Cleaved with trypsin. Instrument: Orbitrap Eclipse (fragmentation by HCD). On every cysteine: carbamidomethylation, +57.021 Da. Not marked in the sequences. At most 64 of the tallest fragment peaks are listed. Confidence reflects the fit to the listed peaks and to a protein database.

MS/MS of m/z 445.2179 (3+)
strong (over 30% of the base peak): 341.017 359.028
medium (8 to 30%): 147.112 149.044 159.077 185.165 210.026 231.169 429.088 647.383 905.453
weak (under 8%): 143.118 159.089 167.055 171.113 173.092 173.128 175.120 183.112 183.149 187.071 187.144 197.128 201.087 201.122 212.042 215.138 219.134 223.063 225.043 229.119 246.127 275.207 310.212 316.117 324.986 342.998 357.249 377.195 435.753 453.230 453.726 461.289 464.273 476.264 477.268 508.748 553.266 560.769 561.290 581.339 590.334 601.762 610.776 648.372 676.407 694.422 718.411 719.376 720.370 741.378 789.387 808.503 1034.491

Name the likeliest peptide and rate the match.
1. LDAEWEEWKK: 99%

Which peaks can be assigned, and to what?
147.112: y1; 159.089: immonium W; 201.122: a2; 229.119: b2; 275.207: y2; 453.230: y6²⁺; 461.289: y3; 508.748: y7-H2O²⁺; 553.266: y8²⁺; 590.334: y4; 610.776: y9²⁺; 719.376: y5; 905.453: y6; 1034.491: y7

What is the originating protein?
Cathepsin R (I79_023577, G3IIA9), residues 25 to 34; the same sequence is also encoded elsewhere (other genes: 3).